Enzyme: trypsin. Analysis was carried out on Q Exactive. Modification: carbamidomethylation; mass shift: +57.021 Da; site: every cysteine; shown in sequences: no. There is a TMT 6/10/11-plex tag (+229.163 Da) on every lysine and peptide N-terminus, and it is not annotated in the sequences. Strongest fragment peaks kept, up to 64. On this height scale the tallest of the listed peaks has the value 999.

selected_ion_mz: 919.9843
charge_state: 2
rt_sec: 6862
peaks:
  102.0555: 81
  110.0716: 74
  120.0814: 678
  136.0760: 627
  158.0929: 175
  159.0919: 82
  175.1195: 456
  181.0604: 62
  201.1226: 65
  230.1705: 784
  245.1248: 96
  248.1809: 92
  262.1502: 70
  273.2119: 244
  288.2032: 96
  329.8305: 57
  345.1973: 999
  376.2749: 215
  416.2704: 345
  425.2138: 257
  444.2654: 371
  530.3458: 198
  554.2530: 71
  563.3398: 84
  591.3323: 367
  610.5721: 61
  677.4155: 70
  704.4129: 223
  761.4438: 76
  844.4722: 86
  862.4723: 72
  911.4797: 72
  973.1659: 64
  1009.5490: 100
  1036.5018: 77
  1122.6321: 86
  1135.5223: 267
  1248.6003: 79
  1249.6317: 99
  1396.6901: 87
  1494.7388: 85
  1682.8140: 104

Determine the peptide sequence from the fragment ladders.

Precursor neutral mass is 1837.954 Da (m/z 919.9843, charge state 2+).

y series (read from the C-terminus; start 19.018, water plus a proton):
y1 175.1195: +156.1017 = R
y2 262.1502: +87.0307 = S
y3 425.2138: +163.0636 = Y
y4 554.2530: +129.0392 = E
y 1135.5223: +581.2693 = residues not identified by this step
y 1494.7388: +359.2165 = residues not identified by this step
From the last y ion up to MH+: 344.22 = D with the terminal +229.16

b ladder, starting at 1.007 for a proton, read from the N-terminus:
b1 345.1973: +344.1900 = D with the terminal +229.16
b2 444.2654: +99.0681 = V
b3 591.3323: +147.0669 = F
b4 704.4129: +113.0806 = L/I
b5 761.4438: +57.0309 = G
b6 862.4723: +101.0285 = T
b7 1009.5490: +147.0767 = F
b8 1122.6321: +113.0831 = L/I

Across the two ladders, b 1122.6321 to the complement of y 554.2530: 163.08 = Y

The peptide matched here is DVFLGTFLYEYSR; its mass is calculated as 1837.945 Da. Note that the steps do not separate L from I.

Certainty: almost certain
Peak assignments: 175.12 (y1) | 262.15 (y2) | 425.21 (y3) | 554.25 (y4) | 1135.52 (y9) | 1494.74 (y12) | 345.20 (b1) | 444.27 (b2) | 591.33 (b3) | 704.41 (b4) | 761.44 (b5) | 862.47 (b6) | 1009.55 (b7) | 1122.63 (b8) | 158.09 (y1-17) | 245.12 (y2-17) | 844.47 (b6-18) | 416.27 (a2) | 563.34 (a3) | 911.48 (precursor-17^2) | 102.06 (E immonium) | 120.08 (F immonium) | 136.08 (Y immonium) | 230.17 (tag ion)